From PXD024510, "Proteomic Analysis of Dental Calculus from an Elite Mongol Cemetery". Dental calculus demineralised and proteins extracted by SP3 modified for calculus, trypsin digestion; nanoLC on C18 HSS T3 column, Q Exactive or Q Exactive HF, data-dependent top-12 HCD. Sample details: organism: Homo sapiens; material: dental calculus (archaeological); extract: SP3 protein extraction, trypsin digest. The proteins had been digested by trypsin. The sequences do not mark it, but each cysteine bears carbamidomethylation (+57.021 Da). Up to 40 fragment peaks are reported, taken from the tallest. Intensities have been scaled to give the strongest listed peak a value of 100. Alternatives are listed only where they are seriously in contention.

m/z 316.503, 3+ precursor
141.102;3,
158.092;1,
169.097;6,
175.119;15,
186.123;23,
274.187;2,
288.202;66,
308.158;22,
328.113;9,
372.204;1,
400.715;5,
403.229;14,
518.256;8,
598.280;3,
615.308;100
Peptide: FGKPDDLR
Certainty: 99%
Modified residues: none
Calculated monoisotopic mass: 946.4872 Da
Explained intensity: 96%
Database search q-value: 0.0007
Precursor neutral mass: 946.487 Da
Order not shown by the fragments: none
What each peak is:
ion	m/z
y1+	175.119
y2+	288.202
y3+	403.229
y4+	518.256
y5+	615.308
y5++	308.158
y6++	372.204
y7++	400.715
y1-NH3+	158.092
y5-NH3+	598.280
internal GK	186.123
internal PDD	328.113